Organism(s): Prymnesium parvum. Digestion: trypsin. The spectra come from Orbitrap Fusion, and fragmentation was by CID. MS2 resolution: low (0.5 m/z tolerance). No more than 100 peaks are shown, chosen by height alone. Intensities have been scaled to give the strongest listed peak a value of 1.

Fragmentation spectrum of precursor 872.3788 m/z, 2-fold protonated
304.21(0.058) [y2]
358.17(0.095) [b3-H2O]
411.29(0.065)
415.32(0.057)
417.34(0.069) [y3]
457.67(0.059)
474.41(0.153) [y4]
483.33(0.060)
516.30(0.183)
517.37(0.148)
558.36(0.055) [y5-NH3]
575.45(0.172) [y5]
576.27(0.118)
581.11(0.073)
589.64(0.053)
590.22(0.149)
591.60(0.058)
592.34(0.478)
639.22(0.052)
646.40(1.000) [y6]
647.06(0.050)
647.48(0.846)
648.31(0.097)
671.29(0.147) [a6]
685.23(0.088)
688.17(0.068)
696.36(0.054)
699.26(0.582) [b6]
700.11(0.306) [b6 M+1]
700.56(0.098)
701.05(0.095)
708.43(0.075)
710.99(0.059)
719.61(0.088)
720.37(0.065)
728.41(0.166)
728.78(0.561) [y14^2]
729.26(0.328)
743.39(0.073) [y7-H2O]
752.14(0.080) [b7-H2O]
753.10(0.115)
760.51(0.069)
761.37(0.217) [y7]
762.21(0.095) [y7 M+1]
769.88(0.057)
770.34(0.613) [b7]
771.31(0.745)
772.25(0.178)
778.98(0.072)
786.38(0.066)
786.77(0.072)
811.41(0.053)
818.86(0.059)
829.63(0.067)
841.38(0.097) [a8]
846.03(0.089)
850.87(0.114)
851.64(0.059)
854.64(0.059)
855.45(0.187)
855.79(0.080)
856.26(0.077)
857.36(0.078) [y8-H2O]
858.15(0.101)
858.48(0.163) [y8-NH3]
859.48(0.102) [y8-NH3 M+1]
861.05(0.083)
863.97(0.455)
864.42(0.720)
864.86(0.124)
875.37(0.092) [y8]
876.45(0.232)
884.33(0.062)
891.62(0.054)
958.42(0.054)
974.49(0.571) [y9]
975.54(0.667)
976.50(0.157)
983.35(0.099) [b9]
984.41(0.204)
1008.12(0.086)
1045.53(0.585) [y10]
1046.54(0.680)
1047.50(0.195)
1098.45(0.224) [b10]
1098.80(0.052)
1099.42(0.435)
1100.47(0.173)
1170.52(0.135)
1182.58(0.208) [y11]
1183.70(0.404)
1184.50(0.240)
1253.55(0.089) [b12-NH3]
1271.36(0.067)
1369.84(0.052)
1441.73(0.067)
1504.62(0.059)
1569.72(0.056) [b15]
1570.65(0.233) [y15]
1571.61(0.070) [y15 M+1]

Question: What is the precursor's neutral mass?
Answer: 1742.743 Da. Working: subtract the proton mass 1.00728 from the m/z, then multiply by 2.

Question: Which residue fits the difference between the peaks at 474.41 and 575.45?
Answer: The match is threonine (T): gap 101.04, residue mass 101.05.

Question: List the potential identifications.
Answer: (+42.01)-MDSGEHAVNDATGLER
Certainty: secure

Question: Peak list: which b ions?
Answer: b6, b7, b9, b10 and b15.

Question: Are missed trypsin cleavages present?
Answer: Missed cleavages: none.